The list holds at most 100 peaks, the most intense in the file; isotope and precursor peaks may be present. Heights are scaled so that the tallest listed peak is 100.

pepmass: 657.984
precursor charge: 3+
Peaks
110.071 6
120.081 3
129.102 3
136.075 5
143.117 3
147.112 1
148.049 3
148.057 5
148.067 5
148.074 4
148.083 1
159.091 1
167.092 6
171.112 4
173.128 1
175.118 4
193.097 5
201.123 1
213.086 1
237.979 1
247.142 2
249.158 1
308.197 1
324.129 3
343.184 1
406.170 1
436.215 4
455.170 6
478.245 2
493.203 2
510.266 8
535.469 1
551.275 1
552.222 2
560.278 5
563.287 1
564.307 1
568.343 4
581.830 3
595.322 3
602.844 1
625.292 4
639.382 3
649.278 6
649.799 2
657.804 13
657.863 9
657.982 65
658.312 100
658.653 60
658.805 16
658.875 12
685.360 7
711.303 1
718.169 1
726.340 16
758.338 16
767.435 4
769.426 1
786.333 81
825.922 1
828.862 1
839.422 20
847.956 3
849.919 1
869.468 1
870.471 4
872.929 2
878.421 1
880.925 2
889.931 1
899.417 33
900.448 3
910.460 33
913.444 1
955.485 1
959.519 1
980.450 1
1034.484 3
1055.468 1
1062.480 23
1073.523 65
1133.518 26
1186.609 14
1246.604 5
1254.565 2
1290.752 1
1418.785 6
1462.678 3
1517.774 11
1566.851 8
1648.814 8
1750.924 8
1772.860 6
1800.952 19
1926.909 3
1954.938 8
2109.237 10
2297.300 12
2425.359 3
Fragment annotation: 110.07: immonium H; 136.08: immonium Y; 167.09: a1; 175.12: y1; 324.13: b2; 455.17: b3; 510.27: y4; 552.22: b4; 625.29: y5; 649.28: b5; 657.98: prec 3+; 658.31: prec 3+ M+1; 726.34: y6; 758.34: a6; 786.33: b6; 839.42: y7; 880.93: y15-NH3 2+; 899.42: b7; 910.46: y8; 1034.48: a8; 1062.48: b8; 1073.52: y9; 1133.52: b9; 1186.61: y10; 1246.60: b10; 1462.68: b12; 1517.77: y13; 1648.81: y14
First choice: [Carbamidomethyl]-HEMPPHIYAITDTAYR [low, 50%] or H[Carbamidomethyl]EMPPHIYAITDTAYR [very low, 15%] or HE[Carbamidomethyl]MPPHIYAITDTAYR [very low, 10%]
Precursor neutral mass: 1970.930 Da

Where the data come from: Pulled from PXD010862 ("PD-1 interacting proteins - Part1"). Organism of origin: Mus musculus. The sample: material: CD4+ effector T cells; extract: Strep-Tactin affinity purification of PD-1 complexes. enzyme=trypsin. Spectrometer: Orbitrap Fusion Lumos. Fragment m/z values are singly charged equivalents where a charge could be assigned, and as recorded otherwise.